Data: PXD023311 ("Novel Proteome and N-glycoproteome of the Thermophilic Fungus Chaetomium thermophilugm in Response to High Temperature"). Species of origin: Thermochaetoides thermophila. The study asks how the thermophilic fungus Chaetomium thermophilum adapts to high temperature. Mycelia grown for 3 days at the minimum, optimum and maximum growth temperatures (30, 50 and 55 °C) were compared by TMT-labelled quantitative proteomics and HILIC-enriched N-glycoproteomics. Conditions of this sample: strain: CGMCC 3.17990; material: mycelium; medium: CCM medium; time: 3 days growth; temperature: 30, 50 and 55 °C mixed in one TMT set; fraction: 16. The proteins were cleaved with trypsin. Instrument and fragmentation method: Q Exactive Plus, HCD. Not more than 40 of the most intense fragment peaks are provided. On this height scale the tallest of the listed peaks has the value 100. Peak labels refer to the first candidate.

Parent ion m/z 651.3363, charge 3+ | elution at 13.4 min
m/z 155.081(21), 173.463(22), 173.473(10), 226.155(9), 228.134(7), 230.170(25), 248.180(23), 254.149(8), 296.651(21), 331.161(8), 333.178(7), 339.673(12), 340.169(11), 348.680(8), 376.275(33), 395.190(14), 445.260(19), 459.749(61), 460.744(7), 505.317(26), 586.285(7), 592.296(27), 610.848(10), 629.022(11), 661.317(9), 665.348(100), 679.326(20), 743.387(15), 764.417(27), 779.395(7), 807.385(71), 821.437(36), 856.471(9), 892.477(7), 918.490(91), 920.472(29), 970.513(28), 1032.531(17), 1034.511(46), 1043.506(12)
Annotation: 376.275 = y1+ +K(tmt), 505.317 = y2+ +E, 665.348 = y3+ +C(cam), 333.178 = y3++, 764.417 = y4+ +V, 821.437 = y5+ +G, 918.490 = y6+ +P, 459.749 = y6++, 1032.531 = y7+ +N, 445.260 = b2+ +(tmt)-SQ, 592.296 = b3+ +M(ox), 679.326 = b4+ +S, 807.385 = b5+ +Q, 920.472 = b6+ +I, 1034.511 = b7+ +N, 661.317 = b4-H2O+, 743.387 = b5-CH4SO+, 856.471 = b6-CH4SO+, 970.513 = b7-CH4SO+, 779.395 = a5+, 892.477 = a6+, 155.081 = int(PG), 228.134 = int(IN), 254.149 = int(PGV), 230.170 = tag ion
Interpretation: (tmt)-SQM(ox)SQINPGVC(cam)EK(tmt)
Confidence: 0.99
Mods: a TMT 6/10/11-plex tag on the N-terminus, oxidation on M3, carbamidomethylation on C11 and a TMT 6/10/11-plex tag on K13 | Formula: C75[13C]8H140N20[15N]2O27S2 | Calculated mass: 1950.9909 Da | Matched intensity: 80% | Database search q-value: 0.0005 | Observed mass: 1950.987 Da | Residues the ladder does not order: S1-Q2